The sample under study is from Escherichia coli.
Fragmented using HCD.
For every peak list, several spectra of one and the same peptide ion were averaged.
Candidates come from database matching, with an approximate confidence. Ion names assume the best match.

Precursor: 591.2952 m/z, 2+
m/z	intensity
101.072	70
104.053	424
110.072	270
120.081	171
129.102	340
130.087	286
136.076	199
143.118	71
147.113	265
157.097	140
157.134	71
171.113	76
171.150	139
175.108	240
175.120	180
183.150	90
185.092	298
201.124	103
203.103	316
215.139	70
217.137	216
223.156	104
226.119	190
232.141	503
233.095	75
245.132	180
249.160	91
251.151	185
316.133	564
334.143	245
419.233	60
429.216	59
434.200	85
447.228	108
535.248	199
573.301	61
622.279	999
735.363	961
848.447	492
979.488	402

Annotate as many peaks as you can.
y1 = 175.120, y2 = 232.141, y4 = 434.200, y5 = 535.248, y6 = 622.279, y7 = 735.363, y8 = 848.447, y9 = 979.488, b2 = 203.103, b3 = 334.143, b4 = 447.228, b2-18 = 185.092, b3-18 = 316.133, b4-18 = 429.216, a2 = 175.108, a4 = 419.233, int(LS) = 201.124, int(ML-28) = 217.137, int(TM) = 233.095, int(ML) = 245.132, M immonium = 104.053

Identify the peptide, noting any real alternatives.
1. TTMLLSTSDGR	99%